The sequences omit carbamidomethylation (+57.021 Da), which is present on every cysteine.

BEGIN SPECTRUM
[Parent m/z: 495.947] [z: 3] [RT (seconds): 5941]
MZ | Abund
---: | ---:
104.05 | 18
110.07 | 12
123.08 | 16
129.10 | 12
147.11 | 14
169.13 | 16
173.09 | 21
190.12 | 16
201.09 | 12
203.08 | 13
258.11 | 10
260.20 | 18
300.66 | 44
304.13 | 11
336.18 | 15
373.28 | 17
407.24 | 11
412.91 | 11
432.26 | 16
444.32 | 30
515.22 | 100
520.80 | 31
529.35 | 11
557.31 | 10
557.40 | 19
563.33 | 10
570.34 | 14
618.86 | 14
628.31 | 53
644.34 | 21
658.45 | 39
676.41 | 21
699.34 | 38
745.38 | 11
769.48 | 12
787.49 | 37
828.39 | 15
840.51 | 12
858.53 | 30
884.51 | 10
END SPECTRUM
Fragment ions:
- 147.11: y1 +K
- 260.20: y2 +L
- 373.28: y3 +L
- 444.32: y4 +A
- 557.40: y5 +L
- 658.45: y6 +T
- 787.49: y7 +E
- 858.53: y8 +A
- 515.22: b4
- 258.11: b4 2+
- 628.31: b5 +L
- 699.34: b6 +A
- 828.39: b7 +E
- 129.10: y1-H2O
- 769.48: y7-H2O
- 840.51: y8-H2O
- 173.09: internal-AE-CO
- 201.09: internal-AE
Best hit: NRN(deam)ELAETLALLK, medium, 65%; N(deam)RNELAETLALLK, very low, 35%
From protein: Remodeling and spacing factor 1 (RSF1, Q96T23)
Protein's organism: Homo sapiens

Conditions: The sample was sourced from Homo sapiens. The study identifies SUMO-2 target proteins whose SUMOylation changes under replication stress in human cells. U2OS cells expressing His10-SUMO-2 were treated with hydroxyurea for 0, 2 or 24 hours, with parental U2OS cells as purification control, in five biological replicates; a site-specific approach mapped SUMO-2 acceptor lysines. Sample conditions: strain: U2OS; treatment: hydroxyurea; time: 2 h; extract: His10-SUMO-2 conjugate purification (denaturing). Digestion: trypsin. Fragmentation by HCD.